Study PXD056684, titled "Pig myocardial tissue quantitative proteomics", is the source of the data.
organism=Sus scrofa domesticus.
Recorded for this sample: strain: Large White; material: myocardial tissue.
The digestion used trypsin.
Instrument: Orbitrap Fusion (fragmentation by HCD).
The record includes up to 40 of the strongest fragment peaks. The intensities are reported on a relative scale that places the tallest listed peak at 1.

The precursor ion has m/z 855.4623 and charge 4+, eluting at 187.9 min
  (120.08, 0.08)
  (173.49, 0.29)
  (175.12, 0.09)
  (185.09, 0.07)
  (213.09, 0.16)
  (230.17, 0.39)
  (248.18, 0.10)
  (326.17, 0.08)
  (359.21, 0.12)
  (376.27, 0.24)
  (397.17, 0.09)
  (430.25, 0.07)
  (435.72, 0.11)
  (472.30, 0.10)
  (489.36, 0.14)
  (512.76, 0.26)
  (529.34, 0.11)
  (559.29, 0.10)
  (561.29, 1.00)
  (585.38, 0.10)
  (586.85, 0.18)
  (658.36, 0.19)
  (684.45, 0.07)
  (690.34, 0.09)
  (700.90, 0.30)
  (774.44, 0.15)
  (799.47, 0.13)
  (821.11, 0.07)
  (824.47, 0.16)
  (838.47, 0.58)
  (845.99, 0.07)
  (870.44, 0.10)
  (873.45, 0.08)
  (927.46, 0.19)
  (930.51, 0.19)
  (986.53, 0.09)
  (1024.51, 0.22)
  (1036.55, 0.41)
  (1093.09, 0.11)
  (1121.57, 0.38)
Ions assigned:
y1 +R	175.12
y4 +QQQ	559.29
y5 +V	658.36
y7 +PD	870.44
y7++	435.72
y8 +G	927.46
y9 +P	1024.51
y9++	512.76
y10 +P	1121.57
y10++	561.29
b1 +[+229.1629]-E	359.21
b2 +I	472.30
b3 +L	585.38
b4 +V	684.45
b5 +D	799.47
b8++ +EK[+229.1629]D	700.90
b9++ +F	774.44
b10++ +Q	838.47
b12++ +PS	930.51
b14++ +PD	1036.55
b15++ +L	1093.09
int(PS)	185.09
int(PD)	213.09
int(PDL)	326.17
int(PSPD)	397.17
imm F	120.08
tag ion	230.17
Assignment: [+229.1629]-EILVDEK[+229.1629]DFQPSPDLIPPGPDVQQQR
Assignment confidence: 99%
Mods: a TMT 6/10/11-plex tag on the N-terminus and a TMT 6/10/11-plex tag on K7
Monoisotopic mass: 3417.8186 Da
Explained intensity: 77%
Bonds covered: 18 of 25
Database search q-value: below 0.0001